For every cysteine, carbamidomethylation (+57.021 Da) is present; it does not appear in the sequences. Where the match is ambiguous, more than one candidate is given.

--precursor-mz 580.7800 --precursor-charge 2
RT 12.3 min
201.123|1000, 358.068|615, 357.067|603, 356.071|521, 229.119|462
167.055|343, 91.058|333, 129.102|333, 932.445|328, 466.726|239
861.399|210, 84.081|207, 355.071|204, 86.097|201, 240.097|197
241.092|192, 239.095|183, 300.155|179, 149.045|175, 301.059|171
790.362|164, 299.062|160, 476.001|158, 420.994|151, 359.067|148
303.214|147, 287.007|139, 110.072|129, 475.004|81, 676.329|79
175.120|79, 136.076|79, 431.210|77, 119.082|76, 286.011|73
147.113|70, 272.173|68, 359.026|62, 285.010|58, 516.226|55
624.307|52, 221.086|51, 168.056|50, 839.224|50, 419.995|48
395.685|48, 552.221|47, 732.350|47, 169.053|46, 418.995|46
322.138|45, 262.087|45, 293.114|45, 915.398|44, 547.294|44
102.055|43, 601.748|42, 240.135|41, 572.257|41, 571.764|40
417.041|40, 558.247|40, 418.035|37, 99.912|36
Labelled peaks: a2 at 201.123, b2 at 229.119, y1-18 at 129.102, y8 at 932.445, y8(2+) at 466.726, y7 at 861.399, Imm-K-17 at 84.081, Imm-L/I at 86.097, b3 at 300.155, y6 at 790.362, y2 at 303.214, y5 at 676.329, y7(2+) at 431.210, y1 at 147.113, y6(2+) at 395.685, Imm-E at 102.055
Suggested sequence: DIAANEEN(deam)RK
Conf.: 0.98
Alternatives: none
Precursor mass error: -1.3 ppm | Protein: Adapter SH3BGRL (SH3BGRL, O75368) | Residues: 38-47 | Taxon: Homo sapiens | Neutral mass: 1159.545 Da

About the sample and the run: This one is from Homo sapiens. Sample details: material: erythroid cells differentiated from umbilical cord blood; fraction: SCX fraction 2; method: label-free, Q Exactive. Digested with trypsin. Peptides were fragmented with HCD.